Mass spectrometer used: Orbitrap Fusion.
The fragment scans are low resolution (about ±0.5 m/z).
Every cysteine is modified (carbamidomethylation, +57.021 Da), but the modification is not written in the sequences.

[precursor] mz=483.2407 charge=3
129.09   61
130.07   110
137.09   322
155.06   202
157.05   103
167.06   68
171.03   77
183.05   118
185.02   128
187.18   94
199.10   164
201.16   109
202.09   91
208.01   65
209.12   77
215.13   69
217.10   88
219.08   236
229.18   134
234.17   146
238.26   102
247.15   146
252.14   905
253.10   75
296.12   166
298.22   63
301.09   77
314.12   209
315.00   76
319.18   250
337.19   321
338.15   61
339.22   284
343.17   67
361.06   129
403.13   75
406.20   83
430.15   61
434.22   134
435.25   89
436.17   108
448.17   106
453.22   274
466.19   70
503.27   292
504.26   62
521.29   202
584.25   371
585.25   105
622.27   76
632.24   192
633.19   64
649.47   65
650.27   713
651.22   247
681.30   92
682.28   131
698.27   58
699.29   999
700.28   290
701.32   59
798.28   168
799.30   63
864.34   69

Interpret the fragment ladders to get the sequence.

Precursor m/z = 483.2407, charge = 3+, neutral mass = 1446.700 Da.

We read the y series from the C-terminus, starting from water plus a proton (19.018):
y ion 155.06: +136.04 = an open gap
y ion 252.14: +97.08 = P
y ion 339.22: +87.08 = S
y ion 453.22: +114.00 = N
y ion 584.25: +131.03 = M
y ion 699.29: +115.04 = D
y ion 798.28: +98.99 = V
Subtracting the last y ion from MH+: 649.43 = an open gap

For the b series, read from the N-terminus and start from a proton (1.007):
b ion 208.01: +207.00 = an open gap
b ion 337.19: +129.18 = E
b ion 434.22: +97.03 = P
b ion 521.29: +87.07 = S
b ion 650.27: +128.98 = E
b ion 864.34: +214.07 = tentatively D + V, or L/I + T, order unknown

So far the sequence reads [gap 207.00]EPSEVDMNSP[gap 136.04], with masses in place of the unread parts.

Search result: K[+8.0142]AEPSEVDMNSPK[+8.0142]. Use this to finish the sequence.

Gap 207.00 -> K[+8.0142]A (207.146)
Gap 136.04 -> K[+8.0142] (136.109)
Calculated mass 1446.700 Da; observed 1446.700 Da.

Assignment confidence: high
Ions assigned: y1 +K[+8.0142] = 155.06, y2 +P = 252.14, y3 +S = 339.22, y4 +N = 453.22, y5 +M = 584.25, y6 +D = 699.29, y7 +V = 798.28, b2 +K[+8.0142]A = 208.01, b3 +E = 337.19, b4 +P = 434.22, b5 +S = 521.29, b6 +E = 650.27, b8 +VD = 864.34, y1-H2O = 137.09, y2-H2O = 234.17, y4-NH3 = 436.17, y6-H2O = 681.30, y6-NH3 = 682.28, b3-H2O = 319.18, b5-H2O = 503.27, b6-H2O = 632.24, a4 = 406.20, y5 M+1 = 585.25, b6-H2O M+1 = 633.19, b6 M+1 = 651.22, y6 M+1 = 700.28, y7 M+1 = 799.30